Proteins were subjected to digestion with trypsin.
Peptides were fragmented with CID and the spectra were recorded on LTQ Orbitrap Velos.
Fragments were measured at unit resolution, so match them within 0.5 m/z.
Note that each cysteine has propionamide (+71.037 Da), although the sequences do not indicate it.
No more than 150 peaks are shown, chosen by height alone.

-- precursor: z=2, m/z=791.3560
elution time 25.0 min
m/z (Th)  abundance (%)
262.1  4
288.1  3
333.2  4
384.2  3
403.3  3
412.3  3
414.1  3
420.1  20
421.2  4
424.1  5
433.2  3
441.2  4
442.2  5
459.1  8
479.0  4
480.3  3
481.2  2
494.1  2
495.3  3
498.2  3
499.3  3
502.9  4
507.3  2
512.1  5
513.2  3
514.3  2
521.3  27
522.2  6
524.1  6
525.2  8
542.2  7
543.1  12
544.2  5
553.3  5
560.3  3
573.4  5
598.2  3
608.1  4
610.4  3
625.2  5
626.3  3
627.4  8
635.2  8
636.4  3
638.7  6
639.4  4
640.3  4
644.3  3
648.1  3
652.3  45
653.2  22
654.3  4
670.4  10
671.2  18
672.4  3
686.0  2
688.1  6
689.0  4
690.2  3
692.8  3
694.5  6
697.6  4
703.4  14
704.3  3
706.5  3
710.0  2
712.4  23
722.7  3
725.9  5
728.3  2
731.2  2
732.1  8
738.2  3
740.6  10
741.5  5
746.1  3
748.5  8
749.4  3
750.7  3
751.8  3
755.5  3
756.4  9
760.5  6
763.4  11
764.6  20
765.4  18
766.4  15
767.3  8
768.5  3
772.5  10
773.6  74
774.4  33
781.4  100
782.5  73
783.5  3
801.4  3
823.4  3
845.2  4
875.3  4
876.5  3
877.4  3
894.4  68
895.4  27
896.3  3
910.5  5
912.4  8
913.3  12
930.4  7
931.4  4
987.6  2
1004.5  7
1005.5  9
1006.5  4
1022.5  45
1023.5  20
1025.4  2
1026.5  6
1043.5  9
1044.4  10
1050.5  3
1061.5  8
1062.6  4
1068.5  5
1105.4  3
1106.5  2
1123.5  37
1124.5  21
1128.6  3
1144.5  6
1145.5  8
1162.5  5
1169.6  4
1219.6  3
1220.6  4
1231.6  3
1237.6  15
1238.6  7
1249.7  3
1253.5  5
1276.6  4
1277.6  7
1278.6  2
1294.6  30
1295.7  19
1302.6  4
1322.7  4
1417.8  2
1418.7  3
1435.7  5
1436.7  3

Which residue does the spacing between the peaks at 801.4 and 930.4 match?
The distance between the peaks is 129.0, which fits the residue mass of glutamate (E), 129.0.

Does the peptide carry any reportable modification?
No, there is none to report.

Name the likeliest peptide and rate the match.
TGEGNTQIEMTSADK
Match confidence: 0.99

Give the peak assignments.
262.1 [y2], 288.1 [b3], 333.2 [y3], 420.1 [y4], 421.2 [y4 13C], 441.2 [b5-H2O], 442.2 [b5-NH3], 459.1 [b5], 521.3 [y5], 522.2 [y5 13C], 542.2 [b6-H2O], 543.1 [b6-NH3], 544.2 [b6-NH3 13C], 560.3 [b6], 652.3 [y6], 653.2 [y6 13C], 670.4 [b7-H2O], 671.2 [b7-NH3], 672.4 [b7-NH3 13C], 703.4 [y13-H2O++], 712.4 [y13++], 763.4 [y7-H2O], 781.4 [y7], 801.4 [b8], 894.4 [y8], 895.4 [y8 13C], 912.4 [b9-H2O], 913.3 [b9-NH3], 930.4 [b9], 931.4 [b9 13C], 1005.5 [y9-NH3], 1006.5 [y9-NH3 13C], 1022.5 [y9], 1023.5 [y9 13C], 1043.5 [b10-H2O], 1044.4 [b10-NH3], 1061.5 [b10], 1062.6 [b10 13C], 1123.5 [y10], 1124.5 [y10 13C], 1144.5 [b11-H2O], 1145.5 [b11-NH3], 1162.5 [b11], 1219.6 [y11-H2O], 1237.6 [y11], 1238.6 [y11 13C], 1276.6 [y12-H2O], 1294.6 [y12], 1295.7 [y12 13C], 1302.6 [b13-H2O], 1435.7 [b14], 1436.7 [b14 13C]

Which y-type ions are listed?
y2, y3, y4, y5, y6, y7, y8, y9, y10, y11, y12 and y13.